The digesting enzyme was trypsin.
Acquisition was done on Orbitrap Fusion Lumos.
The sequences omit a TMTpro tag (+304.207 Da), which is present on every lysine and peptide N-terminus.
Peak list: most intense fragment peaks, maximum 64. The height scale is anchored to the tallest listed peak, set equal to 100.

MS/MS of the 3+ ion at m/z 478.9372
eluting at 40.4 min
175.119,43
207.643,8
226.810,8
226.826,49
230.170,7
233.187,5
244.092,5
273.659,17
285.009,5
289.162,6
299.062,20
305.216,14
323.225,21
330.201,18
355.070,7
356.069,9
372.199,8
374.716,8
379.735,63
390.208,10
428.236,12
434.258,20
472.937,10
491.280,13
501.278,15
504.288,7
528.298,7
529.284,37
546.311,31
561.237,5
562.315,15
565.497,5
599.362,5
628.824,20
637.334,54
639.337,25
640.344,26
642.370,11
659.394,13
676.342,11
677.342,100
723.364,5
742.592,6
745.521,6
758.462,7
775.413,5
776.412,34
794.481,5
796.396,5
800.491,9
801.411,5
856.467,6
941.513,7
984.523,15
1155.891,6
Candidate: EGADVLTGGRR
ID confidence: very strong
Mods: only the fixed ones
Precursor mass error: -0.9 ppm
Share of listed intensity explained: 57%
Bonds covered: 7 of 10
Precursor neutral mass: 1433.790 Da
Order taken from the database: T7-R10
Peak identities:
y1	175.119
y5	546.311
y5++	273.659
y6	659.394
y6++	330.201
y7	758.462
y7++	379.735
y10++	501.278
b1	434.258
b2	491.280
b3	562.315
b4	677.342
b5	776.412
y4-NH3	428.236
y5-H2O	528.298
y5-NH3	529.284
y6-NH3	642.370
y8-NH3	856.467
y10-NH3	984.523
precursor-H2O+++	472.937
GAD internal	244.092
TGGR internal	372.199
cleaved tag	305.216